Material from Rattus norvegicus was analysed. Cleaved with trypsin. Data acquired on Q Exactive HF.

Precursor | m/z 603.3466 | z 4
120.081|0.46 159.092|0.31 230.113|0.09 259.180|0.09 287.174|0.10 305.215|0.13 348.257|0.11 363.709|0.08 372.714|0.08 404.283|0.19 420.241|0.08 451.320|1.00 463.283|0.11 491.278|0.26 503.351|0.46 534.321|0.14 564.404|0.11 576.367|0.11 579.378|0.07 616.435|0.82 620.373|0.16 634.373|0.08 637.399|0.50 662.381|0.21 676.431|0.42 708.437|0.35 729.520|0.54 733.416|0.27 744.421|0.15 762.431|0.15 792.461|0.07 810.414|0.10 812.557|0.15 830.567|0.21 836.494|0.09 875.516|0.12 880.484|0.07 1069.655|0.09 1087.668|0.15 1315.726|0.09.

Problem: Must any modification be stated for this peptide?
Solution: Yes. The peptide carries the following: a TMTpro tag on the N-terminus and a TMTpro tag on K16.

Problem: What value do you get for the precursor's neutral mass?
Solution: Subtract 1.00728 from the m/z and multiply the result by 4: 2409.357 Da.

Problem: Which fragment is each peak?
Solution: {"159.092": "imm W", "230.113": "internal TQ", "305.215": "whole tag", "404.283": "b1", "451.320": "y1", "503.351": "b2", "616.435": "b3", "620.373": "y2-NH3", "637.399": "y2", "708.437": "y3", "729.520": "b4", "812.557": "b5-H2O", "830.567": "b5", "836.494": "y4", "1069.655": "b7-H2O", "1087.668": "b7", "1315.726": "b9-H2O"}

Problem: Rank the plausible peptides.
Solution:
  (tmtpro)-VVLLTQEMDAGLQAWK(tmtpro) - firm

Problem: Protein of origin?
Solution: Large ribosomal subunit protein mL52 (Mrpl52, B2RYV8), residues 77 to 92; the same sequence is also encoded elsewhere (other genes: 1).

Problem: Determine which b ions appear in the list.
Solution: b1, b2, b3, b4, b5 and b7.